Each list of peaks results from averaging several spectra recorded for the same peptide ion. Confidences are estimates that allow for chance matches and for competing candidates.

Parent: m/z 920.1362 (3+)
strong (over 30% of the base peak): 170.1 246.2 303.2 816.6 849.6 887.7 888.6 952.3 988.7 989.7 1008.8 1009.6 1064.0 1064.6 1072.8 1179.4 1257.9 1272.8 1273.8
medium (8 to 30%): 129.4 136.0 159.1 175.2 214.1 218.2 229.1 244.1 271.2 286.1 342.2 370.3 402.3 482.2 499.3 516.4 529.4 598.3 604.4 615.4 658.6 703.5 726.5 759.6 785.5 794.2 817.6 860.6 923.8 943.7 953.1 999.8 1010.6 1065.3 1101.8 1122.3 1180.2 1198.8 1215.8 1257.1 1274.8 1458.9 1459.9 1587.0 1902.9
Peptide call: NMGVNVQIGGSDQWGNITAGTELIRK
Match probability: 99%
Alternative assignments: none in contention
Mods: none
Elemental formula: C117H192N36O39S
Intensity explained: 66%
Cleavages seen: 18 of 25
Matched peaks: 159.1 -> immonium W, 218.2 -> a2, 229.1 -> b2-NH3, 246.2 -> b2, 286.1 -> b3-NH3, 303.2 -> b3 or y2, 402.3 -> b4, 499.3 -> b5-NH3, 516.4 -> b5, 529.4 -> y4, 598.3 -> b6-NH3, 615.4 -> b6, 658.6 -> y5, 759.6 -> y6, 794.2 -> y14^2, 816.6 -> y7, 817.6 -> y7+i, 887.7 -> y8, 888.6 -> y8+i, 923.8 -> y17^2, 952.3 -> y18^2, 988.7 -> y9, 989.7 -> y9+i, 1008.8 -> y19^2, 1072.8 -> y20^2, 1101.8 -> y10, 1122.3 -> y21^2, 1179.4 -> y22^2, 1198.8 -> y11-NH3, 1215.8 -> y11, 1257.1 -> y24^2, 1272.8 -> y12, 1273.8 -> y12+i, 1458.9 -> y13, 1459.9 -> y13+i, 1587.0 -> y14

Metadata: Species: Zea mays. Fragmentation was carried out by HCD. Fragments were measured at unit resolution, so match them within 0.5 m/z.